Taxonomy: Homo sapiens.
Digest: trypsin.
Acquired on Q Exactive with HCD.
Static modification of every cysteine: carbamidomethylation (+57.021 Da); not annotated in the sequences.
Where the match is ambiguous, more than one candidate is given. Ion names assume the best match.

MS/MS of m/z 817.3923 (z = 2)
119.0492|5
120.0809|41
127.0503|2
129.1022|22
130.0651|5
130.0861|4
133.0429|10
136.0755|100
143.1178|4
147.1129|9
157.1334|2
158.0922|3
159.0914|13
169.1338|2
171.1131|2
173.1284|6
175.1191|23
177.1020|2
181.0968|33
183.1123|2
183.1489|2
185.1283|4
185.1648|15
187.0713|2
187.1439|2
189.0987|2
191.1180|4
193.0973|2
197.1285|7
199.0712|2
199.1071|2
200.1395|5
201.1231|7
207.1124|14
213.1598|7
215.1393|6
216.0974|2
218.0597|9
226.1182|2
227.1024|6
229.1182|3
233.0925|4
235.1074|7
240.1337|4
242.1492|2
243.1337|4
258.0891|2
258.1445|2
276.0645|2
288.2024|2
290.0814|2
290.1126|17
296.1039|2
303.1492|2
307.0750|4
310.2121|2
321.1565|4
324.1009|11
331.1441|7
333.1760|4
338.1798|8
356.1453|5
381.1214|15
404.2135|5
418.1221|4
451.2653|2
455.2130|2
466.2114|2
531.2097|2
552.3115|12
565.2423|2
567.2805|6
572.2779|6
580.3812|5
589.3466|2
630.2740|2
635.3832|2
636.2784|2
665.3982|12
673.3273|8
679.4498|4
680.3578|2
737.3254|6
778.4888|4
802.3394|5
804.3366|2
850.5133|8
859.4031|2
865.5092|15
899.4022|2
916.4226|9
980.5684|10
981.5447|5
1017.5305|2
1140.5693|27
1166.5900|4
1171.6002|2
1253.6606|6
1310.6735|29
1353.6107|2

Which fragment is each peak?
mz,ion
175.1191,y1
338.1798,y2
451.2653,y3
552.3115,y4
665.3982,y5
778.4888,y6
865.5092,y7
1140.5693,y9
1253.6606,y10
1310.6735,y11
324.1009,b2
381.1214,b3
158.0922,y1-NH3
321.1565,y2-NH3
296.1039,a2
331.1441,int. CGL
133.0429,immonium C(cam)
136.0755,immonium Y

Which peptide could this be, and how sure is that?
YCGLCDSIITIYR
ID confidence: 99%

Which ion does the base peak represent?
It is immonium Y at m/z 136.0755: the immonium ion of tyrosine.

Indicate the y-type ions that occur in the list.
y1, y2, y3, y4, y5, y6, y7, y9, y10 and y11.